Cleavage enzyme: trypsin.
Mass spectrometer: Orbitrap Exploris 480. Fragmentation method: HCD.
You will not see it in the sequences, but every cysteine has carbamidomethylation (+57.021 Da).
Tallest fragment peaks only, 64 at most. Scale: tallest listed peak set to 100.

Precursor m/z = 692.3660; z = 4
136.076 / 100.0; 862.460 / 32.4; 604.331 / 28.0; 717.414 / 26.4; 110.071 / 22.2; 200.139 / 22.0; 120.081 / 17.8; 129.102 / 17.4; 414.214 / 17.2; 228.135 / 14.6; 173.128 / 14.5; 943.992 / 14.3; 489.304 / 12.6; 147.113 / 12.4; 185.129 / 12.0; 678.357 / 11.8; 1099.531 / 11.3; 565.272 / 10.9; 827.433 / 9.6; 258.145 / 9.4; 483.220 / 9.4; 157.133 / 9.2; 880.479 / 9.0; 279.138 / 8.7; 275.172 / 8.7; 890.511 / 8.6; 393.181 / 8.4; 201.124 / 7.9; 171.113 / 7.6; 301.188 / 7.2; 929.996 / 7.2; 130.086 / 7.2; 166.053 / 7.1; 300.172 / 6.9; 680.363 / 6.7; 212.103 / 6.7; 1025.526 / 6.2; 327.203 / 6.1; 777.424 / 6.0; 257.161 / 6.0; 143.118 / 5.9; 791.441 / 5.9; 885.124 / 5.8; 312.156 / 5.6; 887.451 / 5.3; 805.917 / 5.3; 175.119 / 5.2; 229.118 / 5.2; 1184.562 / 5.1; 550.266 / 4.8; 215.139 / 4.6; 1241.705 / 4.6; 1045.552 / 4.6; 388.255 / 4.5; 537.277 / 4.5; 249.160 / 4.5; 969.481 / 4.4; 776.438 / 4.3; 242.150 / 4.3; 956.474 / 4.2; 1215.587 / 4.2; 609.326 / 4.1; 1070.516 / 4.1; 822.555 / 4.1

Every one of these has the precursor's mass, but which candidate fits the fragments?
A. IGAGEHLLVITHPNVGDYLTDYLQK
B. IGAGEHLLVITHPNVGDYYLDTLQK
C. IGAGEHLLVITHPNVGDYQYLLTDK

B

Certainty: 0.99
Peak annotations:
- 147.113: y1
- 275.172: y2
- 388.255: y3
- 489.304: y4
- 604.331: y5
- 717.414: y6
- 880.479: y7
- 1215.587: y10
- 885.124: y24(3+)
- 171.113: b2
- 242.150: b3
- 565.272: b6
- 678.357: b7
- 791.441: b8
- 890.511: b9
- 1241.705: b12
- 776.438: b15(2+)
- 862.460: b17(2+)
- 943.992: b18(2+)
- 1025.526: b19(2+)
- 129.102: y1-H2O
- 130.086: y1-NH3
- 257.161: y2-H2O
- 258.145: y2-NH3
- 143.118: a2
- 537.277: a6
- 201.124: internal-LD-CO
- 212.103: internal-PN
- 215.139: internal-IT
- 229.118: internal-LD
- 483.220: internal-PNVGD
- 110.071: imm. H
- 136.076: imm. Y